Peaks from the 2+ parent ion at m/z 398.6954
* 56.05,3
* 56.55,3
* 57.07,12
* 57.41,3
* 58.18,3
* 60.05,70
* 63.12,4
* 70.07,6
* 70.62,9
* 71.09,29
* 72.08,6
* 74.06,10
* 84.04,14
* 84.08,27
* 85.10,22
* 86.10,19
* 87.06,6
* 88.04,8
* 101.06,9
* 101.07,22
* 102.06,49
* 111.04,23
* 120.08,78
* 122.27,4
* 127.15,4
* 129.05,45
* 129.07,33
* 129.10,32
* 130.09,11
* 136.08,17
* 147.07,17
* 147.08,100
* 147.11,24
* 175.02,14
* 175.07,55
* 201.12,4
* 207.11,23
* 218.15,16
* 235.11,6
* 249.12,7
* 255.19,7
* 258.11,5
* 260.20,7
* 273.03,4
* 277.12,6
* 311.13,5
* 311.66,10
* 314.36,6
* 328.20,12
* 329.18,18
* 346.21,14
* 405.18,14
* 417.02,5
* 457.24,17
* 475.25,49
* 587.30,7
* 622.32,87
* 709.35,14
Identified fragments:
* 147.11 = y1 +K
* 218.15 = y2 +A
* 346.21 = y3 +Q
* 475.25 = y4 +E
* 622.32 = y5 +F
* 311.66 = y5^2+
* 709.35 = y6 +S
* 175.07 = b2 +SS
* 129.10 = y1-H2O
* 130.09 = y1-NH3
* 201.12 = y2-NH3
* 328.20 = y3-H2O
* 329.18 = y3-NH3
* 457.24 = y4-H2O
* 60.05 = a1
* 147.08 = a2
* 207.11 = internal SF-CO
* 235.11 = internal SF
* 249.12 = internal FE-CO
* 258.11 = internal EQ
* 277.12 = internal FE
* 405.18 = internal FEQ
* 84.04 = imm E-H2O
* 84.08 = imm K-NH3
* 101.07 = imm Q
* 102.06 = imm E
* 120.08 = imm F
Call: SSFEQAK, probability 99%
PTMs: none; Elemental formula: C34H53N9O13; Theoretical neutral mass: 795.3763 Da; Precursor mass error: -0.0 ppm; Bonds covered: 6 of 6; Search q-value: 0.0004; Neutral mass: 795.376 Da; Stretches of unproven order: none

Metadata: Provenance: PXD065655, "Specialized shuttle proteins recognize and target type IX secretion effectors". The specimen is from Flavobacterium johnsoniae. Sample details: strain: CJ1827 (streptomycin-resistant derivative of ATCC 17061); material: cell lysate; medium: Casitone Yeast Extract (CYE); extract: anti-GFP co-immunoprecipitation after DSSO cross-linking. Proteins were subjected to digestion with trypsin. MS used: Q Exactive Plus. Fragment m/z values are singly charged equivalents where a charge could be assigned, and as recorded otherwise.